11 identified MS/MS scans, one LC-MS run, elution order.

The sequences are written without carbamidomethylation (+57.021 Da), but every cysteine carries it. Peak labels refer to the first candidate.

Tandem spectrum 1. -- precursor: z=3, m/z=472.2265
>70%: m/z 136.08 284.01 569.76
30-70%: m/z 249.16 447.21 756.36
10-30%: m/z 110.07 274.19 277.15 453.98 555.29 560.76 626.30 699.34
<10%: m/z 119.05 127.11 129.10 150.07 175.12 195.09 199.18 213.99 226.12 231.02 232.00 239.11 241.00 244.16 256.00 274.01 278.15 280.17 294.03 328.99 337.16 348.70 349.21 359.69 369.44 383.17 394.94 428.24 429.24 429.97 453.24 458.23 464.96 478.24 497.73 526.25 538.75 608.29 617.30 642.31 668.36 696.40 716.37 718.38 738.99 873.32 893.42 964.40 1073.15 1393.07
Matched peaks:
  110.07 H immonium
  136.08 Y immonium
  175.12 y(1)
  195.09 int. HG
  239.11 int. TH
  249.16 a(2)
  277.15 b(2)
  278.15 y(5)^2+
  383.17 int. SGTH
  447.21 y(9)^2+
  458.23 y(4)
  497.73 y(10)^2+
  526.25 y(11)^2+
  555.29 y(5)
  560.76 y(12)-18^2+
  569.76 y(12)^2+
  617.30 y(13)-18^2+
  626.30 y(13)^2+
  699.34 y(7)
  756.36 y(8)
  893.42 y(9)
First choice: YLSGTHGGSPGPER (0.99)

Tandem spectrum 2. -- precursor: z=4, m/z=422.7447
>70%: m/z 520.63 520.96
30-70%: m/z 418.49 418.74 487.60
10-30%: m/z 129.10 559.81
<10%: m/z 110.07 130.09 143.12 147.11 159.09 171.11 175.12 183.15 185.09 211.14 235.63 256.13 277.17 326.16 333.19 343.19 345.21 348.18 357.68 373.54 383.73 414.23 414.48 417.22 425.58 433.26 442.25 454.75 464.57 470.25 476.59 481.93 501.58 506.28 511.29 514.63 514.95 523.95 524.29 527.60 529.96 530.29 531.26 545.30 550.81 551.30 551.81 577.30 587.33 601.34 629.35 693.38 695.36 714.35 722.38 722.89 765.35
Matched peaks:
  110.07 H immonium
  143.12 int. LG-28
  159.09 W immonium
  171.11 int. LG
  175.12 y(1)
  211.14 b(2)-17
  235.63 y(4)^2+
  277.17 b(4)-17^2+
  333.19 y(3)
  343.19 int. WR
  348.18 y(7)^2+
  373.54 y(11)^3+
  418.49 precursor-17^4+
  418.74 precursor-17^4+ 13C
  425.58 y(12)^3+
  442.25 int. VWR
  454.75 y(9)^2+
  470.25 y(4)
  487.60 y(13)^3+
  511.29 y(10)^2+
  520.63 y(14)^3+
  520.96 y(14)^3+ 13C
  550.81 y(11)-18^2+
  551.30 y(11)-17^2+
  559.81 y(11)^2+
  629.35 y(12)-17^2+
  695.36 y(7)
  722.38 y(13)-17^2+
  722.89 y(13)-17^2+ 13C
First choice: KVWRPLGRPGAHASR (0.99)

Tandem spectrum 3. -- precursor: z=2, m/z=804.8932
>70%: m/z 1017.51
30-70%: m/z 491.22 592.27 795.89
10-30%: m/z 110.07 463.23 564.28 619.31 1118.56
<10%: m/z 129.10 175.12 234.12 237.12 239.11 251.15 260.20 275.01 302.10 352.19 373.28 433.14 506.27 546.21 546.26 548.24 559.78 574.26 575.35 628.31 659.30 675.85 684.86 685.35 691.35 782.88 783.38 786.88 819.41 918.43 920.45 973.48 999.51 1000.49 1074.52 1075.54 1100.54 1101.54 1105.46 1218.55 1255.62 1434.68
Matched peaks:
  110.07 H immonium
  175.12 y(1)
  239.11 int. HT
  251.15 int. LH
  352.19 int. LHT
  463.23 a(4)
  491.22 b(4)
  506.27 y(4)
  559.78 y(10)^2+
  564.28 a(5)
  574.26 b(5)-18
  592.27 b(5)
  619.31 y(11)-18^2+
  628.31 y(11)^2+
  675.85 y(12)-18^2+
  684.86 y(12)^2+
  691.35 y(6)
  795.89 precursor-18^2+
  819.41 y(7)
  918.43 b(8)
  920.45 y(8)
  999.51 y(9)-18
  1000.49 y(9)-17
  1017.51 y(9)
  1100.54 y(10)-18
  1118.56 y(10)
  1255.62 y(11)
  1434.68 b(13)
First choice: (-17.03)-QELHTPTQGQTMVR (0.99)

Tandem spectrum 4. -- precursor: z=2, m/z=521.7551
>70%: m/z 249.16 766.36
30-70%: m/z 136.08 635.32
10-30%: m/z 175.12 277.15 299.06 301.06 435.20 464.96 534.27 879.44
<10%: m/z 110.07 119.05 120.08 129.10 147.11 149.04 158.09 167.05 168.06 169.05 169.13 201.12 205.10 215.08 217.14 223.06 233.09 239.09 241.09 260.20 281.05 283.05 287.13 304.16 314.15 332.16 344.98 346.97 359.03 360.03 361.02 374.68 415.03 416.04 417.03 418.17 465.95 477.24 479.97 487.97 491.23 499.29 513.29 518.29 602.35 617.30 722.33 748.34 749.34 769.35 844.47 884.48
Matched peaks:
  136.08 Y immonium
  158.09 y(1)-17
  175.12 y(1)
  201.12 int. TV
  205.10 int. MT-28
  215.08 int. MT-18
  233.09 int. MT
  249.16 a(2)
  277.15 b(2)
  287.13 y(2)-17
  304.16 y(2)
  314.15 int. MTV-18
  332.16 int. MTV
  374.68 y(6)-18^2+
  418.17 y(3)-17
  435.20 y(3)
  491.23 b(4)-18
  534.27 y(4)
  617.30 y(5)-18
  635.32 y(5)
  748.34 y(6)-18
  766.36 y(6)
  879.44 y(7)
First choice: YLMTVMER (0.99)

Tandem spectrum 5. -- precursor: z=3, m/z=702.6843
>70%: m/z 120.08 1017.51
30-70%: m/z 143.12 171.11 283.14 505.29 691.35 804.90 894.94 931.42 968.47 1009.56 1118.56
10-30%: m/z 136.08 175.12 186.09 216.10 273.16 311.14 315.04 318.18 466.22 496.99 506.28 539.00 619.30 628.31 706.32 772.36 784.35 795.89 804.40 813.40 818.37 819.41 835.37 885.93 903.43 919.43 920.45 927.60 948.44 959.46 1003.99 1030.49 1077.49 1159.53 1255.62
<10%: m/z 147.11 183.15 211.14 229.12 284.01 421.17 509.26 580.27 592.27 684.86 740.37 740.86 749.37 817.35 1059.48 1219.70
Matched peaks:
  120.08 F immonium
  136.08 Y immonium
  143.12 a(2)
  171.11 b(2)
  175.12 y(1)
  186.09 int. QG
  283.14 int. FY-28
  311.14 int. FY
  318.18 b(3)
  421.17 int. YQE
  506.28 y(4)
  509.26 y(9)^2+
  592.27 b(5)-17
  619.30 y(11)-18^2+
  628.31 y(11)^2+
  684.86 y(12)^2+
  691.35 y(6)
  740.37 y(13)-18^2+
  740.86 y(13)-17^2+
  749.37 y(13)^2+
  804.40 y(14)-18^2+
  804.90 y(14)-17^2+
  813.40 y(14)^2+
  819.41 y(7)
  885.93 y(15)-18^2+
  894.94 y(15)^2+
  903.43 y(8)-17
  959.46 y(16)-18^2+
  968.47 y(16)^2+
  1003.99 y(17)^2+
  1017.51 y(9)
  1118.56 y(10)
  1255.62 y(11)
First choice: VAFYQELHTPTQGQTMVR (0.99)

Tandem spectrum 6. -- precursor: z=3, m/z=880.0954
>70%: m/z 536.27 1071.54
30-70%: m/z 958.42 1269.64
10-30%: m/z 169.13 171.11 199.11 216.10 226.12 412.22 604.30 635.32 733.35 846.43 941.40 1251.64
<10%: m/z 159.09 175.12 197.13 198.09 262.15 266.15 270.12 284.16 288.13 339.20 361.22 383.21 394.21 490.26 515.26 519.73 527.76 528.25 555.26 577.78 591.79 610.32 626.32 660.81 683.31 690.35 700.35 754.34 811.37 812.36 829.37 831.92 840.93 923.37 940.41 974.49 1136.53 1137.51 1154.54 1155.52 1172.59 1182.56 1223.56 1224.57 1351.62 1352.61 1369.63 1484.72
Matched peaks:
  159.09 W immonium
  169.13 int. PV-28
  171.11 int. PT-28
  175.12 y(1)
  197.13 int. PV
  198.09 int. SQ-18
  199.11 int. PT
  216.10 int. SQ
  226.12 int. QP
  262.15 y(2)
  266.15 int. PVS-18
  270.12 b(2)-18
  284.16 int. PVS
  288.13 b(2)
  339.20 int. PQL
  361.22 y(3)
  383.21 b(3)-18
  412.22 int. PVSQ
  490.26 y(4)
  515.26 b(4)
  527.76 y(9)-17^2+
  536.27 y(9)^2+
  604.30 y(5)
  610.32 int. PVSQPT
  626.32 y(11)-18^2+
  635.32 y(11)^2+
  683.31 b(6)-17
  690.35 y(12)-18^2+
  700.35 b(6)
  733.35 y(6)
  811.37 b(7)-18
  812.36 b(7)-17
  829.37 b(7)
  831.92 y(15)-18^2+
  840.93 y(15)^2+
  846.43 y(7)
  940.41 b(8)-18
  941.40 b(8)-17
  958.42 b(8)
  974.49 y(8)
  1071.54 y(9)
  1136.53 b(10)-18
  1137.51 b(10)-17
  1154.54 b(10)
  1172.59 y(10)
  1223.56 b(11)-18
  1224.57 b(11)-18 13C
  1251.64 y(11)-18
  1269.64 y(11)
  1351.62 b(12)-18
  1352.61 b(12)-17
  1369.63 b(12)
  1484.72 y(13)
First choice: WTLNGQEEPVSQPTPQLENEVSR (0.99)

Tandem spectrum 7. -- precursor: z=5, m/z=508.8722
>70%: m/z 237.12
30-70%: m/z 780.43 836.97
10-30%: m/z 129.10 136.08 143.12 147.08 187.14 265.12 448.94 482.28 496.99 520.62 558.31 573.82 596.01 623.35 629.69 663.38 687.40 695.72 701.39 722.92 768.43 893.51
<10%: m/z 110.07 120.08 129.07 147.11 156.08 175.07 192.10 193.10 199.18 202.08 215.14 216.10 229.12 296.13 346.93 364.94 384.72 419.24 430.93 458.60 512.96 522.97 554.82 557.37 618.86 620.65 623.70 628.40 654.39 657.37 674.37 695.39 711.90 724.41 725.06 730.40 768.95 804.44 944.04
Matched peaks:
  110.07 H immonium
  129.07 int. GA
  136.08 Y immonium
  147.08 int. SS-28
  156.08 y(1)
  175.07 int. SS
  187.14 int. TL-28
  202.08 int. SN
  215.14 int. TL
  216.10 int. NT
  229.12 int. LD
  237.12 a(2)
  265.12 b(2)
  458.60 y(12)^3+
  482.28 y(13)^3+
  520.62 y(14)^3+
  558.31 y(15)^3+
  573.82 y(10)^2+
  596.01 y(16)^3+
  623.35 y(11)^2+
  629.69 y(17)^3+
  663.38 y(18)^3+
  687.40 y(12)^2+
  701.39 y(19)^3+
  722.92 y(13)^2+
  730.40 y(20)^3+
  780.43 y(14)^2+
  804.44 y(8)
  836.97 y(15)^2+
  893.51 y(16)^2+
  944.04 y(17)^2+
First choice: TYSSNTTLLDAKVWRPLGRPGAH (0.99)

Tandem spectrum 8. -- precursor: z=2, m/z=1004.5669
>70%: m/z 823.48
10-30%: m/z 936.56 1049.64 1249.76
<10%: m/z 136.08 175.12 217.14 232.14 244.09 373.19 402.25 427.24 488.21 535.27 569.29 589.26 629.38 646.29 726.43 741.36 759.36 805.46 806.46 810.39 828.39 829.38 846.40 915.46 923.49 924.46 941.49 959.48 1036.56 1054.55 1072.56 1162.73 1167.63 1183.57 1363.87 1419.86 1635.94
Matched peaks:
  175.12 y(1)
  217.14 a(2)
  232.14 y(2)
  244.09 int. QD
  373.19 b(3)
  402.25 y(4)
  488.21 b(4)
  589.26 b(5)
  629.38 y(7)
  646.29 b(6)
  726.43 y(8)
  741.36 b(7)-18
  759.36 b(7)
  806.46 y(9)-17
  823.48 y(9)
  828.39 b(8)-18
  829.38 b(8)-17
  846.40 b(8)
  936.56 y(10)
  959.48 b(9)
  1049.64 y(11)
  1054.55 b(10)-18
  1072.56 b(10)
  1162.73 y(12)
  1167.63 b(11)-18
  1249.76 y(13)
  1419.86 y(15)
  1635.94 y(17)
First choice: MLQDTGISLLIPPGAVAVGR (0.99)

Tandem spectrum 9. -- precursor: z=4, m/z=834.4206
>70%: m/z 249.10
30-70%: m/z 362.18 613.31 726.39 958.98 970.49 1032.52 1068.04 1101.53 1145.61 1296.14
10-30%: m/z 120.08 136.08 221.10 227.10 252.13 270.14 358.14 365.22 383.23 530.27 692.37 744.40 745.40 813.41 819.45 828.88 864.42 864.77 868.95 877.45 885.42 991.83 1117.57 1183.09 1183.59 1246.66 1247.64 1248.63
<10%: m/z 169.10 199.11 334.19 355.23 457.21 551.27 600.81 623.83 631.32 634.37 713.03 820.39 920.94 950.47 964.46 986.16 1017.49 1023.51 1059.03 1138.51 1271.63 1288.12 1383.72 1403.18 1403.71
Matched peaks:
  120.08 F immonium
  136.08 Y immonium
  169.10 int. PA
  199.11 int. TP
  221.10 a(2)
  227.10 int. PE
  249.10 b(2)
  252.13 int. PAT-18
  270.14 int. PAT
  334.19 a(3)
  358.14 int. PEM
  362.18 b(3)
  383.23 int. LPAT
  457.21 int. PEMV
  530.27 b(5)
  551.27 b(10)^2+
  600.81 b(11)^2+
  613.31 b(6)-18
  631.32 b(6)
  726.39 b(7)-18
  744.40 b(7)
  813.41 y(14)^2+
  864.42 y(22)^3+
  877.45 y(15)^2+
  950.47 y(16)-17^2+
  958.98 y(16)^2+
  970.49 b(9)
  991.83 y(26)^3+
  1023.51 y(17)-18^2+
  1032.52 y(17)^2+
  1059.03 y(18)-18^2+
  1068.04 y(18)^2+
  1101.53 b(10)
  1117.57 y(19)^2+
  1183.09 y(20)^2+
  1183.59 b(11)-17
  1271.63 b(12)
  1296.14 y(22)^2+
  1403.18 y(24)^2+
First choice: (-17.03)-QHLPATLPEMVAFYQELHTPTQGQTMVRQ (0.90)

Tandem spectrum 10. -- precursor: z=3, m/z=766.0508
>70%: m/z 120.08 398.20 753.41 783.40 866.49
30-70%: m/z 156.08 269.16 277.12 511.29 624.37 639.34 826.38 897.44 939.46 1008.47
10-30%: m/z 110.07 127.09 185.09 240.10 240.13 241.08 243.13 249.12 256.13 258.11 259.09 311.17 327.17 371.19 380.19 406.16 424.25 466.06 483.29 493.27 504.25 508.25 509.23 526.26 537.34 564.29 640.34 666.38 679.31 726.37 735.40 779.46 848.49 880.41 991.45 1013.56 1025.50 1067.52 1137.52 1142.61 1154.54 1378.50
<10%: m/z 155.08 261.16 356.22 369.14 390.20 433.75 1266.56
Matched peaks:
  110.07 H immonium
  120.08 F immonium
  156.08 y(1)
  185.09 b(2)
  240.10 int. EQ-18
  240.13 int. PAA
  241.08 int. EE-18
  243.13 int. LE
  249.12 int. FE-28
  256.13 b(3)
  258.11 int. EQ
  259.09 int. EE
  261.16 int. LF
  269.16 y(2)
  277.12 int. FE
  311.17 y(5)-18^2+
  327.17 b(4)
  356.22 int. ILE
  371.19 int. LQE
  380.19 b(5)-18
  390.20 int. ELF
  398.20 b(5)
  406.16 int. FEE
  424.25 int. PAAAI
  483.29 a(6)
  493.27 b(6)-18
  504.25 y(9)-18^2+
  508.25 y(4)-18
  509.23 y(4)-17
  511.29 b(6)
  526.26 y(4)
  537.34 int. PAAAIL
  624.37 b(7)
  639.34 y(5)
  726.37 y(6)
  735.40 b(8)-18
  753.41 b(8)
  783.40 y(7)
  848.49 b(9)-18
  866.49 b(9)
  880.41 y(8)-17
  897.44 y(8)
  1008.47 y(9)-17
  1013.56 b(10)
  1025.50 y(9)
  1137.52 y(10)-17
  1142.61 b(11)
  1154.54 y(10)
  1266.56 y(11)-17
First choice: SPAAAILELFEEQNGSLQELH (0.99)

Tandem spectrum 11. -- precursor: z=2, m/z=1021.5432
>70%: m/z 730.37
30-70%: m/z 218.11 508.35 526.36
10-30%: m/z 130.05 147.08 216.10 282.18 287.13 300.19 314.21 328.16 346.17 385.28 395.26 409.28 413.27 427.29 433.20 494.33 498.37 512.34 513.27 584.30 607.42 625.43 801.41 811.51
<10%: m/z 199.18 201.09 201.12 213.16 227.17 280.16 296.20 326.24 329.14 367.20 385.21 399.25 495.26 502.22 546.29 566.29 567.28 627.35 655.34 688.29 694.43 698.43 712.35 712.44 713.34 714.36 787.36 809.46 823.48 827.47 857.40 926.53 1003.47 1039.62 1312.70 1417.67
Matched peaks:
  130.05 y(1)-17
  147.08 y(1)
  199.18 int. LI-28
  201.09 y(2)-17
  201.12 int. SL
  213.16 int. LV
  216.10 int. SQ
  218.11 y(2)
  227.17 int. LI
  282.18 b(3)-18
  287.13 int. SQA
  296.20 int. SLI-18
  300.19 b(3)
  314.21 int. SLI
  326.24 int. ILV
  328.16 y(3)-18
  329.14 y(3)-17
  346.17 y(3)
  385.21 int. PSLS
  385.28 a(4)
  395.26 b(4)-18
  413.27 b(4)
  427.29 int. SLIL
  433.20 y(4)
  498.37 a(5)
  508.35 b(5)-18
  513.27 int. PSLSQ
  526.36 b(5)
  546.29 y(5)
  584.30 int. PSLSQA
  607.42 b(6)-18
  625.43 b(6)
  712.35 y(7)-18
  713.34 y(7)-17
  730.37 y(7)
  801.41 y(8)
  811.51 b(7)
  926.53 b(8)
  1003.47 y(10)
  1039.62 b(9)
  1312.70 b(12)
  1417.67 y(13)
First choice: VSLILVWDLSDAPSLSQAQ (0.99)

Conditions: The analysed material came from Homo sapiens. Fragmentation mode: HCD.